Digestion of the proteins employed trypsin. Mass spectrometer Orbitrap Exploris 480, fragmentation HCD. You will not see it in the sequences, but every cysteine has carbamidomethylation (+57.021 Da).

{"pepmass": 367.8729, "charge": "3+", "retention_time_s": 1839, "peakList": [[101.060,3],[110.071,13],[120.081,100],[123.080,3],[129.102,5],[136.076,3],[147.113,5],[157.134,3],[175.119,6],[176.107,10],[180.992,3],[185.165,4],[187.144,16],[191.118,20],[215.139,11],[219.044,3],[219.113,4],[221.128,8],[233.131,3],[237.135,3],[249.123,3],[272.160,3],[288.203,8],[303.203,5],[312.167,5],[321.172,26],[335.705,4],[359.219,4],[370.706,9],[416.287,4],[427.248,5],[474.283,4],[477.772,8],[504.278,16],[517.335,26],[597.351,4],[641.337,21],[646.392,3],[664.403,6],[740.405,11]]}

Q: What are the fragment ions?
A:
  175.119 y1
  288.203 y2
  504.278 y4
  641.337 y5
  321.172 y5(2+)
  740.405 y6
  370.706 y6(2+)
  427.248 y7(2+)
  477.772 y8(2+)
  249.123 b2
  312.167 y5-H2O(2+)
  221.128 a2
  187.144 int(TL-CO)
  215.139 int(TL)
  237.135 int(VH)
  110.071 Imm-H
  120.081 Imm-F

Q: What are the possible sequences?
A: FTLVHSELR
Certainty: 99%

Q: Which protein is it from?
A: Magnesium-transporting ATPase (C0Q91_12510, A0AB37XDZ5, Streptomyces albidoflavus), residues 228 to 236 (other genes whose proteins hold it: 3).

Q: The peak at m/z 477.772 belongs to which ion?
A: The signal at m/z 477.772 is annotated y8(2+): the last 8 residues (TLVHSELR), charge 2+.

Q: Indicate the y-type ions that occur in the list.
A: y1, y2, y4, y5, y6, y7 and y8.